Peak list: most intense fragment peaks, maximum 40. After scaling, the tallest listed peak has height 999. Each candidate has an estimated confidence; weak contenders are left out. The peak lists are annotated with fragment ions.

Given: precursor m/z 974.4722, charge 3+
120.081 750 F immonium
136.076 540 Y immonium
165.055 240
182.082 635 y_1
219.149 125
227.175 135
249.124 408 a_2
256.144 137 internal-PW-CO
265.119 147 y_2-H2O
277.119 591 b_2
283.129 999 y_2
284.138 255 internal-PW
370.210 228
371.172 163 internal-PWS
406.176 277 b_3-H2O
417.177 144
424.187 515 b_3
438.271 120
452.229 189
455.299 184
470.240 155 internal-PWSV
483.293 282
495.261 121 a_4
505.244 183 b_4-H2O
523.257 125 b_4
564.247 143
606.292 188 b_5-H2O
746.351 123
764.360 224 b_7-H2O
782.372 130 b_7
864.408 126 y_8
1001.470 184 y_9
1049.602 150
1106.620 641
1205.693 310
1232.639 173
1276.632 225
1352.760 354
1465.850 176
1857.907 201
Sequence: EFFVTSAPWSVIDQQ[Deamidated]AIHPELNGATY 50%; or EFFVTSAPWSVIDQ[Deamidated]QAIHPELNGATY 35%
From protein: C-terminal-binding protein 2 (CTBP2, P56545)
Location: 360-385
Precursor neutral mass: 2920.395 Da
Likely interfering peptide: IAGAGLLFVGGGIGGTILYAK, charge 2, m/z 974.57; its peaks: b_5 370.210, b_6 483.293, y_11 1049.602, y_12 1106.620, y_13 1205.693, y_14 1352.760, y_15 1465.850

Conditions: The biological material was derived from Homo sapiens. The sample: material: kidney tissue; method: LC-MS/MS, Q Exactive HF. Fragment ions were generated by HCD.